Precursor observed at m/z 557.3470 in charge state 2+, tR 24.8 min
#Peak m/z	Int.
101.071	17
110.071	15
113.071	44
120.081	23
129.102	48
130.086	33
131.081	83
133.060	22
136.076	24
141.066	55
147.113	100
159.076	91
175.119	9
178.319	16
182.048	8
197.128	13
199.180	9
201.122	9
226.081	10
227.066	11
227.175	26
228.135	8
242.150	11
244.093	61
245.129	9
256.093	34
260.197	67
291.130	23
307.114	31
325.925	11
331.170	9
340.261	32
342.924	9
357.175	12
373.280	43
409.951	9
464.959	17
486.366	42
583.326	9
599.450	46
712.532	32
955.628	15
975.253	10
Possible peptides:
  GTDQILLLLK: 99%
Modified residues: none
Elemental formula: C51H92N12O15
Monoisotopic mass: 1112.6805 Da
Protein: Fanconi anemia group B protein (LOC108707919, A0A1L8HCW5)
Location: 331-340
Protein's organism: Xenopus laevis
Precursor neutral mass: 1112.679 Da
Marked peaks: 147.113 = y1 | 159.076 = b2 | 131.081 = a2 | 260.197 = y2 | 244.093 = internal DQ | 141.066 = b2-H2O | 129.102 = y1-H2O | 599.450 = y5 | 373.280 = y3 | 486.366 = y4 | 256.093 = b3-H2O | 130.086 = y1-NH3 | 340.261 = internal ILL | 712.532 = y6 | 227.175 = internal IL | 101.071 = imm(Q) | 357.175 = internal DQI | 242.150 = internal QI | 199.180 = internal IL-CO

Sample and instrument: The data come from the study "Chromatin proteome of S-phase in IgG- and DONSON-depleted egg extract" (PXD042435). Sampled organism(s): Xenopus laevis. Recorded for this sample: material: egg extract replicating chromatin; fraction: band 07. Proteolysis: trypsin. Instrument for these spectra: Orbitrap Fusion Lumos.